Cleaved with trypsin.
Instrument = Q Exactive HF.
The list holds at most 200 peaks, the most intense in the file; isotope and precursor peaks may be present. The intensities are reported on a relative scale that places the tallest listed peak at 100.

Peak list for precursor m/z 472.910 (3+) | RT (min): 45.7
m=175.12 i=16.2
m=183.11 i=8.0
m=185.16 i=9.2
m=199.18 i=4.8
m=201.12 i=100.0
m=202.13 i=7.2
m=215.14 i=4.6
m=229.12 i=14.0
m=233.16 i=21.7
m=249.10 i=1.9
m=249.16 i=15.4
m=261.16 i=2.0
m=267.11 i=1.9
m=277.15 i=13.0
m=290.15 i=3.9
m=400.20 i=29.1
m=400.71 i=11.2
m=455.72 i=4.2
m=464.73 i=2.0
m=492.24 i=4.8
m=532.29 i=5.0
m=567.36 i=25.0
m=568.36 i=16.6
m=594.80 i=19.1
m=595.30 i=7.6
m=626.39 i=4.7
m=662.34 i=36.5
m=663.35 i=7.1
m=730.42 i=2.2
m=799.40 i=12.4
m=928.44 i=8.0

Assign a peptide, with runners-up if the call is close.
DLFIQ[+0.9840]HGLTTN[+0.9840]R, probability 99%

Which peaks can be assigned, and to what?
175.12 y(1), 290.15 y(2), 492.24 y(4), 662.34 y(6), 799.40 y(7), 400.20 y(7)^2, 928.44 y(8), 464.73 y(8)^2, 594.80 y(10)^2, 229.12 b(2), 455.72 y(8)-H2O^2, 201.12 a(2), 215.14 internal LT, 233.16 internal LF-CO, 261.16 internal LF, 267.11 internal Q[+0.9840]H, 202.13 a(2) M+1, 400.71 y(7)^2 M+1, 595.30 y(10)^2 M+1, 663.35 y(6) M+1